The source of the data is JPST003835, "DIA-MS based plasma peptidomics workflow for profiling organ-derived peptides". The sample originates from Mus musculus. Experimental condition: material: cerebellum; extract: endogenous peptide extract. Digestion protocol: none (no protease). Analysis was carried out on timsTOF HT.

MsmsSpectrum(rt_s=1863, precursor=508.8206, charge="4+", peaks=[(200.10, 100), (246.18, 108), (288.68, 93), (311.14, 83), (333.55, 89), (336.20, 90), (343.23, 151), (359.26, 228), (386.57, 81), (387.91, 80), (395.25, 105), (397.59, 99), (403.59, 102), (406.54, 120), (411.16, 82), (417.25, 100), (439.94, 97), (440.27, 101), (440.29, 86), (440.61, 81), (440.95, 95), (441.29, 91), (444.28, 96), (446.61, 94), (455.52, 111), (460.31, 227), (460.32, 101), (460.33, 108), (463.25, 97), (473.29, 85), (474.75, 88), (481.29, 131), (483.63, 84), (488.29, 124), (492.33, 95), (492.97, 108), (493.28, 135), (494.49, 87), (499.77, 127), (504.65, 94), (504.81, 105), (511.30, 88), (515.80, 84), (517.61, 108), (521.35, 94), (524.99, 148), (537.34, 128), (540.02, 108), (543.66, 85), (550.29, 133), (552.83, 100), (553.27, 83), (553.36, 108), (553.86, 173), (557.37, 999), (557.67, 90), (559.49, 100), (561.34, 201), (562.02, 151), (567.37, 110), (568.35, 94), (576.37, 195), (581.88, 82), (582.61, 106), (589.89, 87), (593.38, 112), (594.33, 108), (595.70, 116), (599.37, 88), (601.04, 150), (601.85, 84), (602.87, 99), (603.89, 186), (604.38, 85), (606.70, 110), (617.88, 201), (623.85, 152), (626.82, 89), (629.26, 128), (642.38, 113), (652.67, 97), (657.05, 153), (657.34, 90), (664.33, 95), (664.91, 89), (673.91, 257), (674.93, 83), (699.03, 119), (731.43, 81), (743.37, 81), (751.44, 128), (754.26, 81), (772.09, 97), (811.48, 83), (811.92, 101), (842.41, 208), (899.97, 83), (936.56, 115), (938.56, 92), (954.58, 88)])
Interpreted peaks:
  246.18 y(2)
  288.68 b(5)-NH3²⁺
  343.23 b(3)
  359.26 y(3)
  395.25 b(7)-H2O²⁺
  440.29 int. PTLK
  460.31 y(4)
  492.33 int. LKIH
  524.99 b(14)³⁺
  557.37 y(5)
  561.34 b(10)²⁺
  593.38 b(5)
  604.38 y(11)-H2O²⁺
  606.70 y(16)³⁺
  617.88 b(11)²⁺
  936.56 b(8)
Possible peptides:
  TLKIHLTEKGILQPTLKV: 0.99
Modified residues: none | Chemical formula: C94H166N24O25 | Monoisotopic mass: 2031.2456 Da | Intensity explained: 25% | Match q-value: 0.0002 | Order taken from the database: T1-L2, I4-H5, L6-E8, K9-G10, L12-Q13, K17-V18